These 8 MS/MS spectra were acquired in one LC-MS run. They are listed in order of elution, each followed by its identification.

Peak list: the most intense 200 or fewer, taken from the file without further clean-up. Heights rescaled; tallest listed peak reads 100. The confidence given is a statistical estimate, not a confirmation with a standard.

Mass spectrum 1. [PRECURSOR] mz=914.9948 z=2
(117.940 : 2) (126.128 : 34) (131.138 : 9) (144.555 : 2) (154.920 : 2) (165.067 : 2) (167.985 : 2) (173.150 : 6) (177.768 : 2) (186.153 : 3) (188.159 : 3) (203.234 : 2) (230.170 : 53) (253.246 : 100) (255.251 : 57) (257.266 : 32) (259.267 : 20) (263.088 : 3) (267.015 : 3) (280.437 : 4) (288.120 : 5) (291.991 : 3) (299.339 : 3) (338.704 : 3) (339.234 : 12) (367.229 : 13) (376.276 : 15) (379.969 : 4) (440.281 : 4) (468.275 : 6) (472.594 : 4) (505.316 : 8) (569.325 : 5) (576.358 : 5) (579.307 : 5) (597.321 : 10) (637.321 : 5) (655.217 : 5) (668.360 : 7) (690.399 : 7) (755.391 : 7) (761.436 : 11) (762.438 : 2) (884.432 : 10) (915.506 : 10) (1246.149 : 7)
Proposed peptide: [TMT6plex]-HTEASEALANAEK[TMT6plex] (99%)
Annotation:
- y1+ +K[TMT6plex], 376.276
- y2+ +E, 505.316
- y3+ +A, 576.358
- y4+ +N, 690.399
- y5+ +A, 761.436
- b1+ +[TMT6plex]-H, 367.229
- b2+ +T, 468.275
- b3+ +E, 597.321
- b4+ +A, 668.360
- b5+ +S, 755.391
- b6+ +E, 884.432
- b3-H2O+, 579.307
- a1+, 339.234
- a2+, 440.281
- a3+, 569.325
- internal EAS, 288.120
- cleaved tag, 230.170
- reporter, 126.128
- reporter, 131.138
- y5+ iso1, 762.438

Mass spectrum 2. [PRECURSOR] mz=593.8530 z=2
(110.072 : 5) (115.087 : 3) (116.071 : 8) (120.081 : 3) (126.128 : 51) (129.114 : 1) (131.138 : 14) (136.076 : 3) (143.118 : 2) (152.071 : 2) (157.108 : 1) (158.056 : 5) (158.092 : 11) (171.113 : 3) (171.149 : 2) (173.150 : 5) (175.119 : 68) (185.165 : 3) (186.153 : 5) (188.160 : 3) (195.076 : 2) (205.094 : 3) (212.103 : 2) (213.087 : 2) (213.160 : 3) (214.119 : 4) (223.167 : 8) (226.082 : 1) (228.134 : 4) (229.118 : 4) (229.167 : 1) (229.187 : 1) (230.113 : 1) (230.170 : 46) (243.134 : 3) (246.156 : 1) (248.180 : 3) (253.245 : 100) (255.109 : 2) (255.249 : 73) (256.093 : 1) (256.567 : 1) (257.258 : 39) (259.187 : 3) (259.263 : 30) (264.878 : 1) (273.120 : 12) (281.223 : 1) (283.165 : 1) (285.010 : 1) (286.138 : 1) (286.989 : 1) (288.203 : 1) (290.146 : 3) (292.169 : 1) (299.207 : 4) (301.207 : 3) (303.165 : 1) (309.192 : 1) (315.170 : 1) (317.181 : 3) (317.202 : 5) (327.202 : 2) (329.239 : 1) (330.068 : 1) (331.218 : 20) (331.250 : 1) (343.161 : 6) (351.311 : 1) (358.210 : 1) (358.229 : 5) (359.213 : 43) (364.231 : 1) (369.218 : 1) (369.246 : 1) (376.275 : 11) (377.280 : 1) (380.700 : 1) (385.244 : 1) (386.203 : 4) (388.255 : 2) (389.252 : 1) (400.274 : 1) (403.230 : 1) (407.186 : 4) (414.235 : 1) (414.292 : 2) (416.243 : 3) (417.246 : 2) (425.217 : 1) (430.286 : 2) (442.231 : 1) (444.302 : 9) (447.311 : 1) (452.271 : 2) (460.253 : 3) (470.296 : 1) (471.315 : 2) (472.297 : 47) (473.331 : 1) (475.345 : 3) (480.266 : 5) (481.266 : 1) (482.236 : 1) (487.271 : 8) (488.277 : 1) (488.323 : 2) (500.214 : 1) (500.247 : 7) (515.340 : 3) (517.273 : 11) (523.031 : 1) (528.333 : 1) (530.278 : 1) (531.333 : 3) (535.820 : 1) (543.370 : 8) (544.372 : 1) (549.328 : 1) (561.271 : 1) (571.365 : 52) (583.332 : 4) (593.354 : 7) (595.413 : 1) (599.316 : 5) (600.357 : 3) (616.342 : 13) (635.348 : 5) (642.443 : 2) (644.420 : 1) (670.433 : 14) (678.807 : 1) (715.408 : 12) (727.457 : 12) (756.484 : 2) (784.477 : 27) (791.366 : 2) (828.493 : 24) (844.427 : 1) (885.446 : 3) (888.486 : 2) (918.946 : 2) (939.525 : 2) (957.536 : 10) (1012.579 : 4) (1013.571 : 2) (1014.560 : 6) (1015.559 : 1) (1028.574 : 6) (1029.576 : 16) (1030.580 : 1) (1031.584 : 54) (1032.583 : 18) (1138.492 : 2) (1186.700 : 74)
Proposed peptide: [TMT6plex]-ELVVGGLDR (99%)
Annotation:
- y1+ +R, 175.119
- y2+ +D, 290.146
- y3+ +L, 403.230
- y4+ +G, 460.253
- y5+ +G, 517.273
- y6+ +V, 616.342
- y7+ +V, 715.408
- y7++, 358.210
- y8+ +L, 828.493
- b1+ +[TMT6plex]-E, 359.213
- b2+ +L, 472.297
- b3+ +V, 571.365
- b4+ +V, 670.433
- b5+ +G, 727.457
- b6+ +G, 784.477
- b8+ +LD, 1012.579
- y1-H2O+, 157.108
- y1-NH3+, 158.092
- y2-NH3+, 273.120
- y3-NH3+, 386.203
- y5-NH3+, 500.247
- y6-NH3+, 599.316
- a1+, 331.218
- a2+, 444.302
- a3+, 543.370
- a4+, 642.443
- a6+, 756.484
- parent+, 1186.700
- internal VGG, 214.119
- internal GGL, 228.134
- internal GLD, 286.138
- internal VGGL, 327.202
- internal GGLD, 343.161
- imm. R, 129.114
- cleaved tag, 230.170
- reporter, 126.128
- reporter, 131.138
- a3+ iso1, 544.372

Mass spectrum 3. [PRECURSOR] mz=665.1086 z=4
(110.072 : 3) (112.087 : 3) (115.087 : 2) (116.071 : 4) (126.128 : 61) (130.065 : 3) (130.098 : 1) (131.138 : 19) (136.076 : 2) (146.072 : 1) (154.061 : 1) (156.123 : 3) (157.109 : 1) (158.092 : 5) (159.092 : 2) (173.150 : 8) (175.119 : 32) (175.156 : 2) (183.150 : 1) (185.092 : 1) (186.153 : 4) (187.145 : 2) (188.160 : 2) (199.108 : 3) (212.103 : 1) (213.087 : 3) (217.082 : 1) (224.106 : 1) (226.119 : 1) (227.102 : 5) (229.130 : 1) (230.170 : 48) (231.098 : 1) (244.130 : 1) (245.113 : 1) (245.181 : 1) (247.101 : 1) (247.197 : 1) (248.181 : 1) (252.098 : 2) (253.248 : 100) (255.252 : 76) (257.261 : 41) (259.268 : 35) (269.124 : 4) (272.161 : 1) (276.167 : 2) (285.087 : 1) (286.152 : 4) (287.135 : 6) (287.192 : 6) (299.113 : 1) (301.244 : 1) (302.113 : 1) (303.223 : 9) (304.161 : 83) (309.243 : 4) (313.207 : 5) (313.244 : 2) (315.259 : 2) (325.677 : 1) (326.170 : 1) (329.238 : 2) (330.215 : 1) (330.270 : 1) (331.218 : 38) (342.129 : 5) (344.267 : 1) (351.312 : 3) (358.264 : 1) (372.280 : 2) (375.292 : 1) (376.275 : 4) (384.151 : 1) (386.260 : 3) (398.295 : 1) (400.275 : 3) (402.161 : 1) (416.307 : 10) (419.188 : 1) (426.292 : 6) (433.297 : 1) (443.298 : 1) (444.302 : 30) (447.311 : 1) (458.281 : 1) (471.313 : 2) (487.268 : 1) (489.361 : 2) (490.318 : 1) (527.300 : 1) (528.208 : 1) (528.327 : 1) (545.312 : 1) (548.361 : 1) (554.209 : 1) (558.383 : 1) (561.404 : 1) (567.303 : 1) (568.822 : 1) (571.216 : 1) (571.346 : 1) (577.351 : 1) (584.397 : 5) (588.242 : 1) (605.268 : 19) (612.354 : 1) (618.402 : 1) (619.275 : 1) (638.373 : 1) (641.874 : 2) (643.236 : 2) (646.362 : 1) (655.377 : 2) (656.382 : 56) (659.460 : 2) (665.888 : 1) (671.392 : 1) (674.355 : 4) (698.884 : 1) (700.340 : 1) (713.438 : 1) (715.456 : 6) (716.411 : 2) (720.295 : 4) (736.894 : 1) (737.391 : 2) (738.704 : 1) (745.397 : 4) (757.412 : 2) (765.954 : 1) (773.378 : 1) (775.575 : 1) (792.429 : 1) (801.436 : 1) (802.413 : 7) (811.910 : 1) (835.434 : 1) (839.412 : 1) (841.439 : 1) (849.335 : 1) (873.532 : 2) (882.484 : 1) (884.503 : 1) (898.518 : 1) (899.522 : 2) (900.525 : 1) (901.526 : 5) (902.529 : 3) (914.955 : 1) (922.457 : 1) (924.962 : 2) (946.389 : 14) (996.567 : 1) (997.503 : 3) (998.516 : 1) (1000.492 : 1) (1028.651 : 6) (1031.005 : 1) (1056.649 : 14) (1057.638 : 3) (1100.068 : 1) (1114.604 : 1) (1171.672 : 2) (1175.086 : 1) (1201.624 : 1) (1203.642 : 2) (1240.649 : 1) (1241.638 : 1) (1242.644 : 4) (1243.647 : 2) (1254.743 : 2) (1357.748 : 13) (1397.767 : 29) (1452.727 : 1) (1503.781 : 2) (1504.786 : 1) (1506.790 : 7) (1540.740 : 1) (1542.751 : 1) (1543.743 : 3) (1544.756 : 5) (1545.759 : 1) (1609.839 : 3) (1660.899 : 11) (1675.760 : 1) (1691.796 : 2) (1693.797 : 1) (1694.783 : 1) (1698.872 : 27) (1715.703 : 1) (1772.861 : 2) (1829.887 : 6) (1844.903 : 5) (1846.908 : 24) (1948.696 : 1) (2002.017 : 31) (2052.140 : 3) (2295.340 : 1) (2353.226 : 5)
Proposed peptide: [TMT6plex]-TIPDPEDK[TMT6plex]K[TMT6plex]PEDWDER (99%)
Annotation:
- y1+ +R, 175.119
- y2+ +E, 304.161
- y3+ +D, 419.188
- y4+ +W, 605.268
- y5+ +D, 720.295
- y6+ +E, 849.335
- y7+ +P, 946.389
- y9+ +K[TMT6plex]K[TMT6plex], 1660.899
- y12+ +PED, 2002.017
- y14+++ +PD, 738.704
- b1+ +[TMT6plex]-T, 331.218
- b2+ +I, 444.302
- b4+ +PD, 656.382
- b6+ +PE, 882.484
- b7+ +D, 997.503
- b9+++ +K[TMT6plex]K[TMT6plex], 571.346
- y1-H2O+, 157.109
- y1-NH3+, 158.092
- y2-H2O+, 286.152
- y2-NH3+, 287.135
- y3-NH3+, 402.161
- y4-NH3+, 588.242
- b2-H2O+, 426.292
- b4-H2O+, 638.373
- a1+, 303.223
- a2+, 416.307
- internal IPD, 326.170
- internal DPE, 342.129
- internal PEDW, 528.208
- internal PDPED, 554.209
- internal PEDWD, 643.236
- internal PEDK[TMT6plex]K[TMT6plex], 1056.649
- imm. R-NH3, 112.087
- imm. W, 159.092
- cleaved tag, 230.170
- reporter, 126.128
- reporter, 131.138

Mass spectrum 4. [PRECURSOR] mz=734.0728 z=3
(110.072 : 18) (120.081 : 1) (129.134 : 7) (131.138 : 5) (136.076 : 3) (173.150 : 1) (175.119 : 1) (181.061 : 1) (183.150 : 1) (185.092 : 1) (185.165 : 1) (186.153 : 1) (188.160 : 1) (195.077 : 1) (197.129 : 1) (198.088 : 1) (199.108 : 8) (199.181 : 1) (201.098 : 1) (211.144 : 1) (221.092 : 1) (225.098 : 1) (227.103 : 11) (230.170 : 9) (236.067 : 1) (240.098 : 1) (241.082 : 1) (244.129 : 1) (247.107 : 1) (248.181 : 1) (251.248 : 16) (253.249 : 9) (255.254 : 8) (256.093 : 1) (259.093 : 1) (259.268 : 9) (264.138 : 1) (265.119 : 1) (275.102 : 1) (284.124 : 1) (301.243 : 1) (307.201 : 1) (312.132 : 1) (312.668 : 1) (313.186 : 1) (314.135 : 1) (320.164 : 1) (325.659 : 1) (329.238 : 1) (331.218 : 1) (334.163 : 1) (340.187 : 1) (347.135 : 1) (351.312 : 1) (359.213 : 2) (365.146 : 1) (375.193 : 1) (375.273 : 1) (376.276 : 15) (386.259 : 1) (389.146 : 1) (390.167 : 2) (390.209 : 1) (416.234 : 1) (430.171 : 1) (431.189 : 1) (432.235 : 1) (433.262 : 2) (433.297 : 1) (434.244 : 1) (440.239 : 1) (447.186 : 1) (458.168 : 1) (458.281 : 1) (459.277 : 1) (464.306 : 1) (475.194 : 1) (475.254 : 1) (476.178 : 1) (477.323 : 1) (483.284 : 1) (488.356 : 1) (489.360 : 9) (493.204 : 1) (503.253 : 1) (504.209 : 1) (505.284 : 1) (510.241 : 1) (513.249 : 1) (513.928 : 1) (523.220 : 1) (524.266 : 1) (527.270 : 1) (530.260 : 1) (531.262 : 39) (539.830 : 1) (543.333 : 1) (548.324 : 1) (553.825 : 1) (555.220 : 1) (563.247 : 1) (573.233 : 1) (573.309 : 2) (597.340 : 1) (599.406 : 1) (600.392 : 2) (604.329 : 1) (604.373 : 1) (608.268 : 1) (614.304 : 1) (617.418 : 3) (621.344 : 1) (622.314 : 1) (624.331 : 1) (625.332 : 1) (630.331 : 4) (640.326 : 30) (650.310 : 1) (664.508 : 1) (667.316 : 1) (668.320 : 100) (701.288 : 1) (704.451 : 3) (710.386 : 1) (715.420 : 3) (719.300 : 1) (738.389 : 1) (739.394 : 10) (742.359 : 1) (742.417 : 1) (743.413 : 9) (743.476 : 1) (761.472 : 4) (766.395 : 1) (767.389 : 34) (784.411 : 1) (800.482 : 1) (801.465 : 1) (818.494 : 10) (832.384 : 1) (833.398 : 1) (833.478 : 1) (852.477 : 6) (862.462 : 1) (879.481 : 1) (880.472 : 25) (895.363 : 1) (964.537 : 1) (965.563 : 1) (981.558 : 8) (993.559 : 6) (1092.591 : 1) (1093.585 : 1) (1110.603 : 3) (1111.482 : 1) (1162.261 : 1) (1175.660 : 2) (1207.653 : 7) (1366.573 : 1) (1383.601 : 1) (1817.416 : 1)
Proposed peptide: [TMT6plex]-EGDHVLLPEYGGSQIK[TMT6plex] (99%)
Annotation:
- y1+ +K[TMT6plex], 376.276
- y2+ +I, 489.360
- y3+ +Q, 617.418
- y4+ +S, 704.451
- y5+ +G, 761.472
- y6+ +G, 818.494
- y7+ +Y, 981.558
- y8+ +E, 1110.603
- y9+ +P, 1207.653
- y9++, 604.329
- b1+ +[TMT6plex]-E, 359.213
- b2+ +G, 416.234
- b3+ +D, 531.262
- b4+ +H, 668.320
- b5+ +V, 767.389
- b6+ +L, 880.472
- b7+ +L, 993.559
- y3-H2O+, 599.406
- y3-NH3+, 600.392
- y6-H2O+, 800.482
- y6-NH3+, 801.465
- y7-NH3+, 964.537
- y8-H2O+, 1092.591
- b3-H2O+, 513.249
- b4-H2O+, 650.310
- b4-H2O++, 325.659
- b5-H2O++, 375.193
- b6-H2O+, 862.462
- a1+, 331.218
- a4+, 640.326
- a5+, 739.394
- a6+, 852.477
- a7+, 965.563
- internal LP-CO, 183.150
- internal PE-CO, 199.108
- internal LP, 211.144
- internal YG, 221.092
- internal PE, 227.103
- internal LPE, 340.187
- internal YGGS, 365.146
- internal PEY, 390.167
- internal PEYG, 447.186
- internal LPEY, 503.253
- internal PEYGG, 504.209
- imm. H, 110.072
- imm. Y, 136.076
- cleaved tag, 230.170
- reporter, 129.134
- reporter, 131.138
- y8-H2O+ iso1, 1093.585

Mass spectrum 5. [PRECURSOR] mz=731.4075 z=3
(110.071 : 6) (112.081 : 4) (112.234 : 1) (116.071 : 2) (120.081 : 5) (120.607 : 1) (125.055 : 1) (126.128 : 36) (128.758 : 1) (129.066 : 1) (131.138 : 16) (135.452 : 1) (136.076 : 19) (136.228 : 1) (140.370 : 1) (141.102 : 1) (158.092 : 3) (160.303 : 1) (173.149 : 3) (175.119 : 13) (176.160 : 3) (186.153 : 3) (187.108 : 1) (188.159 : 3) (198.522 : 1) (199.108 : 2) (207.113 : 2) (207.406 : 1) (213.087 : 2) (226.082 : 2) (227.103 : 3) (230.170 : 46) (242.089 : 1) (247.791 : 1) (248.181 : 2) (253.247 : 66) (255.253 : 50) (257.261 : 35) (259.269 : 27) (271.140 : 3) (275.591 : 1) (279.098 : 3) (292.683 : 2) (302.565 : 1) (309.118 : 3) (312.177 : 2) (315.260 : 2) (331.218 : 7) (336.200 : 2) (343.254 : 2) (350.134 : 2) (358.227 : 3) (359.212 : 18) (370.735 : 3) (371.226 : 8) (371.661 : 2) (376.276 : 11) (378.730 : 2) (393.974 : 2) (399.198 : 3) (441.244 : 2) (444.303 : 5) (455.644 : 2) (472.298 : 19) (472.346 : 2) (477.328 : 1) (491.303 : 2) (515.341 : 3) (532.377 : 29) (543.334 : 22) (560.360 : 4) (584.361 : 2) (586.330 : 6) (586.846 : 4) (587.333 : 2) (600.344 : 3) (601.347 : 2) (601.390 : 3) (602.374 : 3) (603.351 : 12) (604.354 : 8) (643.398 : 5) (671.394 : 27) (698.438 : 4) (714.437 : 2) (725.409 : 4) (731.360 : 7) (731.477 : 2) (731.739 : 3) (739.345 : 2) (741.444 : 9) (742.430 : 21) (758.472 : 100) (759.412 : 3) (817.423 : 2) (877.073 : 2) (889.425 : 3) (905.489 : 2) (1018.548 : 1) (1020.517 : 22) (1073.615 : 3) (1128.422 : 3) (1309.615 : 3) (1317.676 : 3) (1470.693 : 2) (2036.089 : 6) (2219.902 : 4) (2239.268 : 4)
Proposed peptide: [TMT6plex]-ELAQAYDVLSDPEK[TMT6plex]R (99%)
Annotation:
- y1+ +R, 175.119
- y2+ +K[TMT6plex], 532.377
- y4+ +PE, 758.472
- y7+ +LSD, 1073.615
- y8++ +V, 586.846
- b1+ +[TMT6plex]-E, 359.212
- b2+ +L, 472.298
- b3+ +A, 543.334
- b4+ +Q, 671.394
- b5+ +A, 742.430
- b6+ +Y, 905.489
- b7+ +D, 1020.517
- y1-NH3+, 158.092
- y4-NH3+, 741.444
- y4-H2O++, 370.735
- y4-NH3++, 371.226
- a2+, 444.303
- a3+, 515.341
- a4+, 643.398
- a5+, 714.437
- internal PE-CO, 199.108
- internal DP, 213.087
- internal PE, 227.103
- internal AQA, 271.140
- internal YD, 279.098
- internal AYD, 350.134
- internal PEK[TMT6plex], 584.361
- imm. Y, 136.076
- cleaved tag, 230.170
- reporter, 126.128
- reporter, 131.138

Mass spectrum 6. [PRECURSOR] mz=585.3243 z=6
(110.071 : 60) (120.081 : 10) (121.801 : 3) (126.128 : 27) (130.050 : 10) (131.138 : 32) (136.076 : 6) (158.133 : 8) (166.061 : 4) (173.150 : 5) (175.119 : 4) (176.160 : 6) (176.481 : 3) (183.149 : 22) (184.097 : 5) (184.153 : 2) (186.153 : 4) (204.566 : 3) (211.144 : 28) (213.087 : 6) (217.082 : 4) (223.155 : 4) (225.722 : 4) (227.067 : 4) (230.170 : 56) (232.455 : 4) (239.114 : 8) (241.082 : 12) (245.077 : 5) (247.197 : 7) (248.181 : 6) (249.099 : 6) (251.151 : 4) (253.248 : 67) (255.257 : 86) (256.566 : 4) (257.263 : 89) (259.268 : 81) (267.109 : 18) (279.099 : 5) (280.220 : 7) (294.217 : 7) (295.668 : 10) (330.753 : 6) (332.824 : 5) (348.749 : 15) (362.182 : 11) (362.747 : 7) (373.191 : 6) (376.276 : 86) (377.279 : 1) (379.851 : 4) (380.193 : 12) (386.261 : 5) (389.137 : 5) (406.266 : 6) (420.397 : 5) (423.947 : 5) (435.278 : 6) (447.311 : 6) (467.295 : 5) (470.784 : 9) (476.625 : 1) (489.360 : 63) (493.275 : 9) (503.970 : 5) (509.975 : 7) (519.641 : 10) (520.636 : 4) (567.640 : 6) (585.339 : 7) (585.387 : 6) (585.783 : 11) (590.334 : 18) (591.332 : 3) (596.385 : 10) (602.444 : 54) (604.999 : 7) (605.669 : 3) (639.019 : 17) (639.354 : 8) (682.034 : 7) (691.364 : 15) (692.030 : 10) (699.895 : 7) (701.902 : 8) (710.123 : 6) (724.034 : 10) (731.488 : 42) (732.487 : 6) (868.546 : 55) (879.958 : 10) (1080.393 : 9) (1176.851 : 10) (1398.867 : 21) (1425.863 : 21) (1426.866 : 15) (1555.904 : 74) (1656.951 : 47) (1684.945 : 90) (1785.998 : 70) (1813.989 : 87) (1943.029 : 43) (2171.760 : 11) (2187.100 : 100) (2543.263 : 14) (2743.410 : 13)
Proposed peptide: [TMT6plex]-K[TMT6plex]HSEK[TMT6plex]EEEEEEDEPLIHEIIK[TMT6plex] (99%)
Annotation:
- y1+ +K[TMT6plex], 376.276
- y2+ +I, 489.360
- y3+ +I, 602.444
- y4+ +E, 731.488
- y5+ +H, 868.546
- y8++ +PLI, 596.385
- b1++ +[TMT6plex]-K[TMT6plex], 294.217
- b2++ +H, 362.747
- b3++ +S, 406.266
- b4++ +E, 470.784
- b7+ +K[TMT6plex]EE, 1555.904
- b8+ +E, 1684.945
- b9+ +E, 1813.989
- b10+ +E, 1943.029
- b11+++ +E, 691.364
- b12+ +D, 2187.100
- a8+, 1656.951
- a9+, 1785.998
- internal PL-CO, 183.149
- internal PL, 211.144
- internal SE, 217.082
- internal IH-CO, 223.155
- internal ED-H2O, 227.067
- internal HE-CO, 239.114
- internal ED, 245.077
- internal HE-H2O, 249.099
- internal IH, 251.151
- internal HE, 267.109
- internal IHE-H2O, 362.182
- internal IHE, 380.193
- internal LIHE, 493.275
- internal PLIHE, 590.334
- imm. H, 110.071
- cleaved tag, 230.170
- reporter, 126.128
- reporter, 131.138
- internal PL-CO iso1, 184.153
- y1+ iso1, 377.279
- internal PLIHE iso1, 591.332
- y4+ iso1, 732.487

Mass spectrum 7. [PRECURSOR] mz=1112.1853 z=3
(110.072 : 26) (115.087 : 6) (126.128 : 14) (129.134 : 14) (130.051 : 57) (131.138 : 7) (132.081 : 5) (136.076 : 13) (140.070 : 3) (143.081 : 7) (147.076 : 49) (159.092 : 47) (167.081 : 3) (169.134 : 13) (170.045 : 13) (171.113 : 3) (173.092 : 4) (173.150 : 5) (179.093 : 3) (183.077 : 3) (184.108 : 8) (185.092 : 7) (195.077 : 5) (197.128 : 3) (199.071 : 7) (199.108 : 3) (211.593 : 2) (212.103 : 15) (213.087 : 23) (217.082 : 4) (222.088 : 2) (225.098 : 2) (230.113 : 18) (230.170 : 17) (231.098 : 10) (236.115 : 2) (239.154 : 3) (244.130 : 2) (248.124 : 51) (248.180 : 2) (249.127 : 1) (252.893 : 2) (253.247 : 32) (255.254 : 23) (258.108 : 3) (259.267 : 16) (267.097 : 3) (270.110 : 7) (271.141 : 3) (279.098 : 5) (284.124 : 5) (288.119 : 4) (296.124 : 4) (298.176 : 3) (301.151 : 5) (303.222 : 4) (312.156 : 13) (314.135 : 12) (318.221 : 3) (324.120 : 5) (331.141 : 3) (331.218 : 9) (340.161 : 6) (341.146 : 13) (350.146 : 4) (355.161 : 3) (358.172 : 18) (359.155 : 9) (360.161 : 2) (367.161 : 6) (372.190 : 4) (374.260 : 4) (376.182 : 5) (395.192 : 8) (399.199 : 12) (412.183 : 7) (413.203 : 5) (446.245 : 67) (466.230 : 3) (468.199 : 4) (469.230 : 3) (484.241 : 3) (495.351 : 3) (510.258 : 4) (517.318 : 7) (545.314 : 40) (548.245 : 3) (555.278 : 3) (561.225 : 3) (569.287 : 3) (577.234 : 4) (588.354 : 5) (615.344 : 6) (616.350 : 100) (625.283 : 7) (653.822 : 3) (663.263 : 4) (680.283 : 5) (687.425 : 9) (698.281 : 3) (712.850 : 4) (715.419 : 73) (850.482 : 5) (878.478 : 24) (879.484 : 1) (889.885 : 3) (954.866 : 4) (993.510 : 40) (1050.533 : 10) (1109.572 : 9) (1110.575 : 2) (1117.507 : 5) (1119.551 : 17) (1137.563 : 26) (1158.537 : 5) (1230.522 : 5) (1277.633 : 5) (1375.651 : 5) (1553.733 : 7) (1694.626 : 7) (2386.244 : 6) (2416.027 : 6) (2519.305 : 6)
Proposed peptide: [TMT6plex]-TDVAVYDGSWTEWGSHPDTPVDTAAAQTQ (90%)
Annotation:
- y1+ +Q, 147.076
- y2+ +T, 248.124
- y3+ +Q, 376.182
- b1+ +[TMT6plex]-T, 331.218
- b2+ +D, 446.245
- b3+ +V, 545.314
- b4+ +A, 616.350
- b5+ +V, 715.419
- b6+ +Y, 878.478
- b7+ +D, 993.510
- b8+ +G, 1050.533
- b9+ +S, 1137.563
- b12+ +WTE, 1553.733
- y2-H2O+, 230.113
- y2-NH3+, 231.098
- y3-H2O+, 358.172
- y3-NH3+, 359.155
- b9-H2O+, 1119.551
- a1+, 303.222
- a3+, 517.318
- a4+, 588.354
- a5+, 687.425
- a6+, 850.482
- a9+, 1109.572
- internal AA-CO, 115.087
- internal AA, 143.081
- internal PV-CO, 169.134
- internal VA, 171.113
- internal TA, 173.092
- internal PD-CO, 185.092
- internal PV, 197.128
- internal DT-H2O, 199.071
- internal TP, 199.108
- internal PD, 213.087
- internal DT, 217.082
- internal SH, 225.098
- internal TAA, 244.130
- internal DTA-H2O, 270.110
- internal AAQ, 271.141
- internal YD, 279.098
- internal DTA, 288.119
- internal PDT-H2O, 296.124
- internal TPV, 298.176
- internal AQT, 301.151
- internal PVD, 312.156
- internal PDT, 314.135
- internal GSW, 331.141
- internal HPD, 350.146
- internal AAQT, 372.190
- internal DTPV, 413.203
- internal WGSH, 468.199
- internal PVDTA, 484.241
- internal PDTPV, 510.258
- internal PVDTAA, 555.278
- internal PDTPVD, 625.283
- imm. H, 110.072
- imm. Y, 136.076
- imm. W, 159.092
- cleaved tag, 230.170
- reporter, 126.128
- reporter, 129.134
- reporter, 131.138
- y2+ iso1, 249.127
- y3-NH3+ iso1, 360.161
- b6+ iso1, 879.484
- a9+ iso1, 1110.575

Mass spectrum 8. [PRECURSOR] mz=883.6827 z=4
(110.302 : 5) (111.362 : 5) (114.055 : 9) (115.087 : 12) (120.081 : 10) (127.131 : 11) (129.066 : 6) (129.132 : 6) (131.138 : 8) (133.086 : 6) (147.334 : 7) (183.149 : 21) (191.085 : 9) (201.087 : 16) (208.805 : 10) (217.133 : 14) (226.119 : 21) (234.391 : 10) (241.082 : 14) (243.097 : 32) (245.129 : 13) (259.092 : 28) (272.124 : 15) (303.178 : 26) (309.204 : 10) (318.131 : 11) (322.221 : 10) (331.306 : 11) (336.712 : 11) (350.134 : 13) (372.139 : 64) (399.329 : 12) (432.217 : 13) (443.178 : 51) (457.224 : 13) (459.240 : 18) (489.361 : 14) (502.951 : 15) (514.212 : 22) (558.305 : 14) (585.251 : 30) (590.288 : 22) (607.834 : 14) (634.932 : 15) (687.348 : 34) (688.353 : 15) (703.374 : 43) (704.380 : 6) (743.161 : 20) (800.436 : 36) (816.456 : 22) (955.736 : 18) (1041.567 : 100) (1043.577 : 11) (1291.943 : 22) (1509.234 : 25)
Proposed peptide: [Acetyl]-AEEAAAAEALESMSIAESSTPISTTPQLLSAEQR (90%)
Annotation:
- y2+ +QR, 303.178
- y3+ +E, 432.217
- y5+ +SA, 590.288
- y6+ +L, 703.374
- y7+ +L, 816.456
- y9+ +PQ, 1041.567
- b1+ +[Acetyl]-A, 114.055
- b2+ +E, 243.097
- b3+ +E, 372.139
- b4+ +A, 443.178
- b5+ +A, 514.212
- b6+ +A, 585.251
- internal EA, 201.087
- internal PQ, 226.119
- internal EE-H2O, 241.082
- internal EE, 259.092
- internal EAA, 272.124
- reporter, 127.131
- reporter, 129.132
- reporter, 131.138
- y6+ iso1, 704.380

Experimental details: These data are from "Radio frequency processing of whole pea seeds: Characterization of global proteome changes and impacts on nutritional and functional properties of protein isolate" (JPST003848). The sample comes from Lathyrus oleraceus subsp. oleraceus. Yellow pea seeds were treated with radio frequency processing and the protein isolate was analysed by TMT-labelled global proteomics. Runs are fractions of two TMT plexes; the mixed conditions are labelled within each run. Experimental condition: material: seed protein isolate. The protein sample was treated with trypsin for digestion. Mass spectrometer: Q Exactive.